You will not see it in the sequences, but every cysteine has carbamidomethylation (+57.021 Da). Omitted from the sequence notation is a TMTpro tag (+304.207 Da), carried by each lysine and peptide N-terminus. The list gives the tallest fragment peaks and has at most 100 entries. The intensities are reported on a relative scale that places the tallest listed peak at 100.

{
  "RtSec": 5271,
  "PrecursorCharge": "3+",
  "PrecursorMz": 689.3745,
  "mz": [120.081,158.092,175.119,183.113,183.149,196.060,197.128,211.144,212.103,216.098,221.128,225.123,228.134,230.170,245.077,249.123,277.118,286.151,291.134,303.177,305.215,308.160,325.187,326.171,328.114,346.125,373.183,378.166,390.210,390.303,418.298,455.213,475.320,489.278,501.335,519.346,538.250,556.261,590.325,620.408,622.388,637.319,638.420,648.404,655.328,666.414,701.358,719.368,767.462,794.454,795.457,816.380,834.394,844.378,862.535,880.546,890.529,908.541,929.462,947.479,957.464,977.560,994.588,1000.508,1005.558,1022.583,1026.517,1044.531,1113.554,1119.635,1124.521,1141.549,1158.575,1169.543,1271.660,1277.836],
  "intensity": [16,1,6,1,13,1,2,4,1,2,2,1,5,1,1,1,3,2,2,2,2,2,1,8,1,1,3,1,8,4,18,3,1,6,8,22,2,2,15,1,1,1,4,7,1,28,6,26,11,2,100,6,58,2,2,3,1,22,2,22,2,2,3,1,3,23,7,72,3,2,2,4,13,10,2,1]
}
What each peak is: y1 at 175.119, y2 at 303.177, y3 at 390.210, y4 at 489.278, y5 at 590.325, y6 at 719.368, y7 at 834.394, y8 at 947.479, y9 at 1044.531, y10 at 1158.575, y11 at 1271.660, b1 at 418.298, b2 at 519.346, b3 at 666.414, b4 at 795.457, b5 at 908.541, b6 at 1022.583, b7 at 1119.635, y1-17 at 158.092, y2-17 at 286.151, y3-17 at 373.183, y6-18 at 701.358, y7-18 at 816.380, y8-18 at 929.462, y9-18 at 1026.517, y10-17 at 1141.549, b2-18 at 501.335, b3-18 at 648.404, b5-18 at 890.529, b6-17 at 1005.558, a1 at 390.303, a3 at 638.420, a4 at 767.462, a5 at 880.546, a6 at 994.588, int PL-28 at 183.149, int PL at 211.144, int NP at 212.103, int SQ at 216.098, int TF-28 at 221.128, int IN at 228.134, int DE at 245.077, int TF at 249.123, int FE at 277.118, int INP at 325.187, int PLD at 326.171, int DET-18 at 328.114, int DET at 346.125, int TFE at 378.166, int PLDE at 455.213, int PLDET at 556.261, int PLDETV at 655.328, immonium F at 120.081, intact tag at 305.215
Peptide candidates:
1. ITFEINPLDETVSQR (0.99)
Share of listed intensity explained: 93% | Observed mass: 2065.102 Da | Order not fixed by the main ion series: none

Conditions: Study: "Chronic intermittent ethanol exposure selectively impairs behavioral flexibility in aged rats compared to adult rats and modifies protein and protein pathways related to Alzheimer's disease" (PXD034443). In terms of species, the sample is from Rattus norvegicus. Experimental condition: material: hippocampus; time: aged (70 weeks old at start); tmt mix: ethanol gavage and water gavage rats; fraction: 2. Cleavage enzyme: trypsin. Recorded on Q Exactive HF.